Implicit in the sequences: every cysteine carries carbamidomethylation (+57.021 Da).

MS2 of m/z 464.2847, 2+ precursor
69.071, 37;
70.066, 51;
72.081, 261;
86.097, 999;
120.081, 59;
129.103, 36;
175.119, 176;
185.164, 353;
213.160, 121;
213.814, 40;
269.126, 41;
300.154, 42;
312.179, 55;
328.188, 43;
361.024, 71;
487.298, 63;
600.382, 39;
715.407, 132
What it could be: {"IVDIAIQR": "secure"}
Elemental formula: C41H74N12O12
Theoretical neutral mass: 926.5549 Da
Precursor error: -0.1 ppm
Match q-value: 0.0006
Order taken from the database: I1-V2, A5-Q7
What each peak is: Imm-L/I (86.097), a2 (185.164), Imm-V (72.081), y1 (175.119), y6 (715.407), b2 (213.160), y4 (487.298), b3 (328.188), DIA internal (300.154), y5 (600.382)

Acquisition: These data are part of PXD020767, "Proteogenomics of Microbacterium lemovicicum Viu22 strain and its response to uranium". Sample organism: Microbacterium sp. LEw-1055. Recorded for this sample: strain: Viu22. Proteolysis: trypsin. The peptides were measured on Q Exactive HF.